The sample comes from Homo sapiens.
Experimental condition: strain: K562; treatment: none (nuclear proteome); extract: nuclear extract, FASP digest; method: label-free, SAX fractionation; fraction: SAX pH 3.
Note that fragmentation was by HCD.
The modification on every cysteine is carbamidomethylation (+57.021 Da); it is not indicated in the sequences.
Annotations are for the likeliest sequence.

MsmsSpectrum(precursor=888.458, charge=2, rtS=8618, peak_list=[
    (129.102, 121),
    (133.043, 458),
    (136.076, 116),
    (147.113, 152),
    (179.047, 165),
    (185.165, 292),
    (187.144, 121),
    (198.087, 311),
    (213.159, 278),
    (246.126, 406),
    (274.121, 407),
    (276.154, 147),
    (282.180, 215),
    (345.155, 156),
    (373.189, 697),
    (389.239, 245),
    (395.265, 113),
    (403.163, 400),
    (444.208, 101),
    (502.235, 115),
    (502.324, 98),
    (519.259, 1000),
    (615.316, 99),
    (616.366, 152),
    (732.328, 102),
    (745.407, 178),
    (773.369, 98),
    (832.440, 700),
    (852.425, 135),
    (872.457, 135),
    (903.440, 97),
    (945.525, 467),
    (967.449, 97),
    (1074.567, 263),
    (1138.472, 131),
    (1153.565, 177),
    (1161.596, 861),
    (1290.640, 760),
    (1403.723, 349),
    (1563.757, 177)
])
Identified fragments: 1161.596 y10, 1290.640 y11, 832.440 y7, 373.189 b3, 945.525 y8, 133.043 immonium C(cam), 274.121 internal LC, 246.126 internal LC-CO, 403.163 internal CLE, 1403.723 y12, 185.165 a2, 213.159 b2, 1074.567 y9, 389.239 y3, 745.407 y6, 1563.757 y13, 147.113 y1, 616.366 y5, 276.154 y2, 129.102 y1-H2O, 444.208 internal ISEN, 615.316 b5, 773.369 y13-H2O 2+, 502.324 y4
Call: VLCLESEISENILEK
Estimated confidence: very high
Modifications: only the fixed ones
Calculated monoisotopic mass: 1774.9023 Da
Intensity explained: 71%
From protein: Protein SCAF11 (SCAF11, Q99590)
Protein positions: 504-518
Organism: Homo sapiens
Precursor neutral mass: 1774.901 Da
Order not shown by the fragments: V1-L2